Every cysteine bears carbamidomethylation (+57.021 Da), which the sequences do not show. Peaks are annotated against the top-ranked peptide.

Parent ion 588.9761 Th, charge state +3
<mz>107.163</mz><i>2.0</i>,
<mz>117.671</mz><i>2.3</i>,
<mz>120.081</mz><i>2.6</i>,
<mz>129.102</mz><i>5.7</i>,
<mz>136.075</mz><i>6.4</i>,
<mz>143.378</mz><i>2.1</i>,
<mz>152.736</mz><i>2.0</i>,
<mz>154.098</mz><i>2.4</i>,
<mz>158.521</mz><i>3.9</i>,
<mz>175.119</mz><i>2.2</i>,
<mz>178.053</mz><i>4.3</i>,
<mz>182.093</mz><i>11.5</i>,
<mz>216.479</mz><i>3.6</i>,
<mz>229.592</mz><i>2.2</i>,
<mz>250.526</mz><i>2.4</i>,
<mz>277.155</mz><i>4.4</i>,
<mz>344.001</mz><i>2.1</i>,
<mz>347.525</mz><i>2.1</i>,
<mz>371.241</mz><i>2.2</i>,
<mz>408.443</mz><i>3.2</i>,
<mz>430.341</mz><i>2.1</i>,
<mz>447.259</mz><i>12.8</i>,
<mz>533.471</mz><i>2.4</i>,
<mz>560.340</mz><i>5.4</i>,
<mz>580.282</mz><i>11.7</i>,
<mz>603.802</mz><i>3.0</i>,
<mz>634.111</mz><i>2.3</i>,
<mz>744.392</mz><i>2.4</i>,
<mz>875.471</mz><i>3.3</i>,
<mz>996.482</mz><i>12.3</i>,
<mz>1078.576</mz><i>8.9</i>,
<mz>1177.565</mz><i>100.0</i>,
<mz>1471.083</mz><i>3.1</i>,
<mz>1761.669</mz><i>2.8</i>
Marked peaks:
- y5, 447.259
- y6, 560.340
- y9, 875.471
- b2, 277.155
- y1-H2O, 129.102
- imm. Y, 136.075
Best match: YLAQTQNASDLIGGVSK
P(correct): 90%
Elemental formula: C76H125N21O27
Calculated monoisotopic mass: 1763.9054 Da
Error: +0.6 ppm
Bond coverage: 4 of 16
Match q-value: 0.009
From protein: N-acetylmuramoyl-L-alanine amidase AmiC (amiC, P63883)
Position in protein: 294-310
Species: Escherichia coli
Order not shown by the fragments: Y1-L2, A3-A8, S9-L11, G13-K17

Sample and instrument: Sample species: Escherichia coli. Recorded for this sample: strain: chi1488 (minicell-producing); material: minicells (cell poles); extract: anti-GFP pull-down of MS2-GFP-bound RNA, on-bead tryptic digest. Proteins were proteolysed with trypsin. Source instrument: Q Exactive Plus. The software merged each recognised isotope cluster into one peak at charge 1.